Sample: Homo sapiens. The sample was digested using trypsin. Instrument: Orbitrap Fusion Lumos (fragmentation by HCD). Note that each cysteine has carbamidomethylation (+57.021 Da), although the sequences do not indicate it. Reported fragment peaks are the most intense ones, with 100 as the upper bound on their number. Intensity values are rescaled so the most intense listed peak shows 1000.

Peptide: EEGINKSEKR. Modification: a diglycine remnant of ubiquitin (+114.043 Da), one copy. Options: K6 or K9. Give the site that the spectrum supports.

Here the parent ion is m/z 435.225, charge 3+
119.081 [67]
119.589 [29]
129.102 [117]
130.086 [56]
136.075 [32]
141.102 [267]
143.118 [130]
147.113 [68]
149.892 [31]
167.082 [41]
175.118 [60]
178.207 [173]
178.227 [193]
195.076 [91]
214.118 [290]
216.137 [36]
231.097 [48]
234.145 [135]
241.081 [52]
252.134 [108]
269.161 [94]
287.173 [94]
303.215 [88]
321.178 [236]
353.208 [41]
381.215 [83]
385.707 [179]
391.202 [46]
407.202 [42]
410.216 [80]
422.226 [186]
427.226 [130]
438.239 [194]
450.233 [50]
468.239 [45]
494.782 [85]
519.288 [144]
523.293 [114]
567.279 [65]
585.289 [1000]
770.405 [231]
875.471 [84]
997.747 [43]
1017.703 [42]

The modification sits at K6, so the peptide is EEGINK(+114.04)SEKR. Fits K6, not K9: y2 at 303.215 and y4 at 519.288.

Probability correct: 0.99
Fragment ions:
m/z 175.118: y1
m/z 303.215: y2
m/z 519.288: y4
m/z 381.215: y5 2+
m/z 875.471: y6
m/z 438.239: y6 2+
m/z 494.782: y7 2+
m/z 523.293: y8 2+
m/z 241.081: b2-H2O
m/z 231.097: a2